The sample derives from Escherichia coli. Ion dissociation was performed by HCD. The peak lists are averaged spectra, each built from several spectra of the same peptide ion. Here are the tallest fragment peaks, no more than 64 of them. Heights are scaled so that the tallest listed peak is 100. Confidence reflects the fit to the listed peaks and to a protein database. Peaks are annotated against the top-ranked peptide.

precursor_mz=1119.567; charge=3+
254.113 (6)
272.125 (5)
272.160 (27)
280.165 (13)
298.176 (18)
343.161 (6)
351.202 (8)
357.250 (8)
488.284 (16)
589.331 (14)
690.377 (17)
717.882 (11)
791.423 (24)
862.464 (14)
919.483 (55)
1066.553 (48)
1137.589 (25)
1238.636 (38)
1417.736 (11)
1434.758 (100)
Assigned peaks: {"488.284": "y4", "589.331": "y5", "690.377": "y6", "862.464": "y8", "919.483": "y9", "1066.553": "y10", "1137.589": "y11", "1238.636": "y12", "1434.758": "y14", "717.882": "y14++", "272.160": "b3", "1417.736": "y14-NH3", "280.165": "int(PVT-H2O)", "298.176": "int(PVT)", "343.161": "int(GLDG)"}
Hits:
1. TLGLDGFSVKNN(deam)DTVTTSAPVTAFGATTTNNIK [0.45]
2. TLGLDGFSVKN(deam)NDTVTTSAPVTAFGATTTNNIK [0.45]